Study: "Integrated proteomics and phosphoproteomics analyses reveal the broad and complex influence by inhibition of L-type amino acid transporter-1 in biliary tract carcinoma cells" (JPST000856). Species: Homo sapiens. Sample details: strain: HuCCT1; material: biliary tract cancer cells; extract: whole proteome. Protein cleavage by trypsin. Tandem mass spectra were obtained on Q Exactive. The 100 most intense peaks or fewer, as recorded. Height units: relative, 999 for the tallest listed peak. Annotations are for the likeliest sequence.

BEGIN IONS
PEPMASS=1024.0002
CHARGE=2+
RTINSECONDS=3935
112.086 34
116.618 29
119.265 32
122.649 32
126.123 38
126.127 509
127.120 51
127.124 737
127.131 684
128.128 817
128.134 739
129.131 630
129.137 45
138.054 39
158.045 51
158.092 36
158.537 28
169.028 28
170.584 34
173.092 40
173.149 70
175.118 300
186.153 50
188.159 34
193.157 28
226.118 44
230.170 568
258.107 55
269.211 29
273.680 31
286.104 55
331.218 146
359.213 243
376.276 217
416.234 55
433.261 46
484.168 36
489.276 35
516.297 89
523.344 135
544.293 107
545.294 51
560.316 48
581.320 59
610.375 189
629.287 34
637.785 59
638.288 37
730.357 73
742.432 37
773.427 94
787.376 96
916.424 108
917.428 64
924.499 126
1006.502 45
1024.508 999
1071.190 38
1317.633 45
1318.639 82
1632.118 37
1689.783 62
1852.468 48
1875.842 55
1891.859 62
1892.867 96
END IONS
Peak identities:
tag reporter	128.128
tag reporter	128.134
tag reporter	127.124
tag reporter	127.131
tag reporter	129.131
intact tag	230.170
tag reporter	126.127
y1	175.118
b1	359.213
a1	331.218
b7	916.424
b3	544.293
b6	787.376
y9	773.427
a3	516.297
b5	730.357
b7 iso1	917.428
b2	416.234
b3 iso1	545.294
tag reporter	127.120
y6	560.316
tag reporter	129.137
y14	1317.633
tag reporter	126.123
y1-NH3	158.092
y5	489.276
immonium R-NH3	112.086
Best match: [+229.1629]-EGQGEGETQEAAAATAAAR
Certainty: 0.99
Elemental formula: C79[13C]4H136N25[15N]O34
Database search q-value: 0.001
Source protein: Epiplakin (EPPK1, P58107)
Measured neutral mass: 2045.986 Da
Order not fixed by the main ion series: G4-E5, T8-E10, T15-A18